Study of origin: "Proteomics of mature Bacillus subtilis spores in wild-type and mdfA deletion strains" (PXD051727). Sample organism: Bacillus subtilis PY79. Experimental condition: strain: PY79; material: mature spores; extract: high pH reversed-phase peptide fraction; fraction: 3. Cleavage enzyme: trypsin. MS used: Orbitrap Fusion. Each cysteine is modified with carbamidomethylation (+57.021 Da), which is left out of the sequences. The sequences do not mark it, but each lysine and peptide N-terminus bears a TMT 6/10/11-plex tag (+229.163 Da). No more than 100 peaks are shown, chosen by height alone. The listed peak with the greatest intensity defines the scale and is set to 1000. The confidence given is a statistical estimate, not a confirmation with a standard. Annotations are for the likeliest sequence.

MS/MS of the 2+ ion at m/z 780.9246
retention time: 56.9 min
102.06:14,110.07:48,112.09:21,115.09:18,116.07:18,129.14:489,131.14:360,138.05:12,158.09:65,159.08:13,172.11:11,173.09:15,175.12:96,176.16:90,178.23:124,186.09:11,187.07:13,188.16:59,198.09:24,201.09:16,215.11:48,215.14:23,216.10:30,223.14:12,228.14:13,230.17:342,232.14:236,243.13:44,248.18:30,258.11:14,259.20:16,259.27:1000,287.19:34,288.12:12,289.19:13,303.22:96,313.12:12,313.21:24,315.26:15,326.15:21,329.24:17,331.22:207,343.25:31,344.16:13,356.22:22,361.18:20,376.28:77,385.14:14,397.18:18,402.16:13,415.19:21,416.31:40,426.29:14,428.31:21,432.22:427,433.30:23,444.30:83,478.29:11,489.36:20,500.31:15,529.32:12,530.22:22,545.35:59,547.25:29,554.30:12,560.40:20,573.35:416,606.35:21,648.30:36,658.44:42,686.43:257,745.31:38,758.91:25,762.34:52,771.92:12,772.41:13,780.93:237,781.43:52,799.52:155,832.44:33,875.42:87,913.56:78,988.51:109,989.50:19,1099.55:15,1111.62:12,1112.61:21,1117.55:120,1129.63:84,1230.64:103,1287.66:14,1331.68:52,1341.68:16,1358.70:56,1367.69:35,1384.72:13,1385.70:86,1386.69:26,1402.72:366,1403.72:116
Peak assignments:
175.12: y1 +R
232.14: y2 +G
361.18: y3 +E
432.22: y4 +A
547.25: y5 +D
648.30: y6 +T
762.34: y7 +N
875.42: y8 +L
988.51: y9 +I
1117.55: y10 +E
1230.64: y11 +I
331.22: b1 +T
444.30: b2 +I
573.35: b3 +E
686.43: b4 +I
799.52: b5 +L
913.56: b6 +N
1129.63: b8 +TD
158.09: y1-17
215.11: y2-17
344.16: y3-17
415.19: y4-17
530.22: y5-17
745.31: y7-17
1099.55: y10-18
426.29: b2-18
1111.62: b8-18
1112.61: b8-17
303.22: a1
416.31: a2
545.35: a3
658.44: a4
771.92: parent-18^2+
772.41: parent-17^2+
780.93: parent^2+
159.08: internal-DA-28
173.09: internal-AE-28
187.07: internal-DA
198.09: internal-NT-18
201.09: internal-AE
215.14: internal-IE-28
216.10: internal-NT
228.14: internal-LN
243.13: internal-IE
258.11: internal-AEG
288.12: internal-TDA
356.22: internal-IEI
402.16: internal-NTDA
102.06: Imm-E
112.09: Imm-R-17
230.17: whole tag
129.14: reporter
131.14: reporter
781.43: parent^2+ isotope
Top candidate: TIEILNTDAEGR (99%)
Calculated monoisotopic mass: 1559.8358 Da | Precursor error: -0.7 ppm | Matched intensity: 64% | Cleavages seen: 11 of 11 | Protein's organism: Bacillus subtilis | Measured neutral mass: 1559.835 Da | Order not shown by the fragments: none